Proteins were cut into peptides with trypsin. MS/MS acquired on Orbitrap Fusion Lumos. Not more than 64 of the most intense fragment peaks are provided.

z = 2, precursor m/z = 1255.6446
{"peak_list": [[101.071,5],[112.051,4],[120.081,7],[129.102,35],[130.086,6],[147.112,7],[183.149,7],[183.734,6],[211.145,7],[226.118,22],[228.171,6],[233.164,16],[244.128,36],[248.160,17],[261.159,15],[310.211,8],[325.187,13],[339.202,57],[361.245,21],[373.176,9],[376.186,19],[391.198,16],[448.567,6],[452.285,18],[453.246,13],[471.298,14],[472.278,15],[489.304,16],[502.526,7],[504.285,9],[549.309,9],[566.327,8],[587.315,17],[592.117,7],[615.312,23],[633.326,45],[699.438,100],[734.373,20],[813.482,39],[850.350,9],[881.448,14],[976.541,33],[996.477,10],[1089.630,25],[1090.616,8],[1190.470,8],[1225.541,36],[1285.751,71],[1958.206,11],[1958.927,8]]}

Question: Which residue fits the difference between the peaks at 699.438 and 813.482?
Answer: Gap: 114.044 | Match: asparagine (N) | Residue mass: 114.043

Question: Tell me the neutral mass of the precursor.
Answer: Taking the proton mass 1.00728 off the m/z and then multiplying by 2 gives 2509.275 Da.

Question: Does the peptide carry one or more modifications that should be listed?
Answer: No modifications to list.

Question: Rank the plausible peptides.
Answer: LFDKETFDNDPVLYNPLQITK, secure

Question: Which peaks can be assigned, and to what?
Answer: immonium Q 101.071, immonium F 120.081, y1-H2O+ 129.102, y1-NH3+ 130.086, y1+ 147.112, internal PL-CO 183.149, internal PL 211.145, a2+ 233.164, internal DK 244.128, y2+ 248.160, b2+ 261.159, internal PVL 310.211, internal NPL 325.187, internal PLQ 339.202, y3+ 361.245, b3+ 376.186, internal FDK 391.198, internal PLQI 452.285, internal NPLQ 453.246, y4-H2O+ 471.298, y4-NH3+ 472.278, y4+ 489.304, b4+ 504.285, internal PVLYN 587.315, b5-H2O+ 615.312, b5+ 633.326, y6+ 699.438, b6+ 734.373, y7+ 813.482, b7+ 881.448, y8+ 976.541, b8+ 996.477, y9+ 1089.630, b10+ 1225.541, y11+ 1285.751

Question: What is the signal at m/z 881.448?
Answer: mz=881.448; ion=b7+; description=the first 7 residues (LFDKETF), charge 1+

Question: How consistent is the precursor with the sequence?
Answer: theoretical_mz=1255.6443; error=+0.2 ppm.

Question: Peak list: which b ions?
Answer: b2, b3, b4, b5, b6, b7, b8 and b10.